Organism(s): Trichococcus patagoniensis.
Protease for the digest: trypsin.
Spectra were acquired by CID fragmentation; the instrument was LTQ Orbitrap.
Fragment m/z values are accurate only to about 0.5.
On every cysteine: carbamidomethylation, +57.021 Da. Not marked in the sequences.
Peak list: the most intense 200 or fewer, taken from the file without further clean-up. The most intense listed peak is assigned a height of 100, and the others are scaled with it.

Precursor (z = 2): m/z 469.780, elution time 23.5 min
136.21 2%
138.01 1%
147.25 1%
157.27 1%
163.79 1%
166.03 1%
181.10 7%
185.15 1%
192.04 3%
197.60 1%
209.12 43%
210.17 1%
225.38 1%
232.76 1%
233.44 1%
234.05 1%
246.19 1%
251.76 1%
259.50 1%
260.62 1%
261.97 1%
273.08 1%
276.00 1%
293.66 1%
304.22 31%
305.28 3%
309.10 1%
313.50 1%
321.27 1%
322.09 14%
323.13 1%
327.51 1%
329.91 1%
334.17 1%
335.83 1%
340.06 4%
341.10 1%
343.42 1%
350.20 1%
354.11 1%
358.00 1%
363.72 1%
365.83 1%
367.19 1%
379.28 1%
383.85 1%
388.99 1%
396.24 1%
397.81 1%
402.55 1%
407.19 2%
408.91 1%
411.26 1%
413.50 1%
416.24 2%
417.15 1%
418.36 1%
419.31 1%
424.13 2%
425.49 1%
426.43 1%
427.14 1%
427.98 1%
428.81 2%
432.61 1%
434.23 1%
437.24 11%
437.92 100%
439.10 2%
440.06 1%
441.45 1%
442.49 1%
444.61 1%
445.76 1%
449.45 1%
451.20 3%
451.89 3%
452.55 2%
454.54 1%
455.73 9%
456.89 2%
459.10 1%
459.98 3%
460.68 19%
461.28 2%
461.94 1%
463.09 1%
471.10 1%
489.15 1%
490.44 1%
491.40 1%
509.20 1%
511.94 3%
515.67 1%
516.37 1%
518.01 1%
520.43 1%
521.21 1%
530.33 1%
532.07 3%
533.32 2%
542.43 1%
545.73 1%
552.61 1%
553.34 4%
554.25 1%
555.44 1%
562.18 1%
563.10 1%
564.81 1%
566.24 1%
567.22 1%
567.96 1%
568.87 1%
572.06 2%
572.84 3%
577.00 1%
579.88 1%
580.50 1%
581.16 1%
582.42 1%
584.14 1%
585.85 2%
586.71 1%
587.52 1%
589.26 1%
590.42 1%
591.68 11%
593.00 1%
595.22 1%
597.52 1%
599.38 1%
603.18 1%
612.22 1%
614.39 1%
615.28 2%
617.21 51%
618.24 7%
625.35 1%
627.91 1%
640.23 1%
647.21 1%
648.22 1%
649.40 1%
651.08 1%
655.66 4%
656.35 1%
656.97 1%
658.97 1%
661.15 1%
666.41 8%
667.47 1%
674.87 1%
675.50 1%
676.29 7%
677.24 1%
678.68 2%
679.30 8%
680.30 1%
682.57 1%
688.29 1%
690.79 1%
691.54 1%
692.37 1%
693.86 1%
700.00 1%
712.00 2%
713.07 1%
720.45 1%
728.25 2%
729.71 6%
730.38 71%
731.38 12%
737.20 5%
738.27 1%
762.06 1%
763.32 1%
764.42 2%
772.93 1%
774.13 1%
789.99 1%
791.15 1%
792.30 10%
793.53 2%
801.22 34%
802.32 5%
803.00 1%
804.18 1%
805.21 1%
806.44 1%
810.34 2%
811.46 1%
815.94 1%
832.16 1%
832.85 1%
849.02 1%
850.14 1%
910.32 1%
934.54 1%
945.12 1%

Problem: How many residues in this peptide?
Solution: Residue count: 8.

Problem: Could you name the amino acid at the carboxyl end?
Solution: It is lysine (K).

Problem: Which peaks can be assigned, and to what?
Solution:
- 181.10: a(2)
- 209.12: b(2)
- 304.22: b(3)-H2O
- 322.09: b(3)
- 460.68: prec-H2O 2+
- 532.07: b(5)
- 617.21: y(5)
- 618.24: y(5) isotope
- 679.30: b(6)
- 680.30: b(6) isotope
- 730.38: y(6)
- 731.38: y(6) isotope
- 792.30: b(7)
- 801.22: y(7)
- 802.32: y(7) isotope

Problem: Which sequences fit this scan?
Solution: HALPLM[+15.9949]LK - 0.99

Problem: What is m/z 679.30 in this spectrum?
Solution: m/z 679.30 corresponds to b(6), i.e. the first 6 residues (HALPLM), charge 1+.

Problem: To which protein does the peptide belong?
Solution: 3-oxoacyl-[acyl-carrier-protein] reductase (C8U37_10975, A0A2T5IKF3), residues 122 to 129.